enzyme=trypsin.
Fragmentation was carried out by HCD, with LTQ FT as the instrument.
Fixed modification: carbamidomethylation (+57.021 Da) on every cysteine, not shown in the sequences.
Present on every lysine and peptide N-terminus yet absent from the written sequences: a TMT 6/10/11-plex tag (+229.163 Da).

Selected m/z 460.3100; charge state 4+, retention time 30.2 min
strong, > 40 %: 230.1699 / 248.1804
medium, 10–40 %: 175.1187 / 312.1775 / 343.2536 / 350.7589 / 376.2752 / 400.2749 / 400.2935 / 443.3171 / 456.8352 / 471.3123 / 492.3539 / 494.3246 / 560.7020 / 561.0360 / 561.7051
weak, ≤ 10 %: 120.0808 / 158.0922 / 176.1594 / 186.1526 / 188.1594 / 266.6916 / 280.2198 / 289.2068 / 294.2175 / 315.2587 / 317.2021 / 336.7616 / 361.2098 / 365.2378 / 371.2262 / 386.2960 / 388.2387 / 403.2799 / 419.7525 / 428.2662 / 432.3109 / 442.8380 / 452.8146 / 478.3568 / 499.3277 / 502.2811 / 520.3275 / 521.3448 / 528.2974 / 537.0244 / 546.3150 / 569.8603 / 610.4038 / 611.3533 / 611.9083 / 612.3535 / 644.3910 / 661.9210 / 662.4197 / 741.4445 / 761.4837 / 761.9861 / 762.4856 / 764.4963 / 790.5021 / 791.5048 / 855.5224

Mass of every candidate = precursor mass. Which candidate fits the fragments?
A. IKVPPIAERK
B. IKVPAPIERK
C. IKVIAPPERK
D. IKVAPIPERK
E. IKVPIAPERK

C

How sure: 99%
Fragment ions: intact tag = 230.1699; y2^2+ = 266.6916; a1 = 315.2587; b1 = 343.2536; b2^2+ = 350.7589; y4-NH3^2+ = 371.2262; y1 = 376.2752; b3^2+ = 400.2935; y5-NH3^2+ = 419.7525; y5^2+ = 428.2662; b4^2+ = 456.8352; b5^2+ = 492.3539; y9^3+ = 499.3277; y7^2+ = 520.3275; y8^2+ = 569.8603; y3-NH3 = 644.3910; y4-NH3 = 741.4445; y5 = 855.5224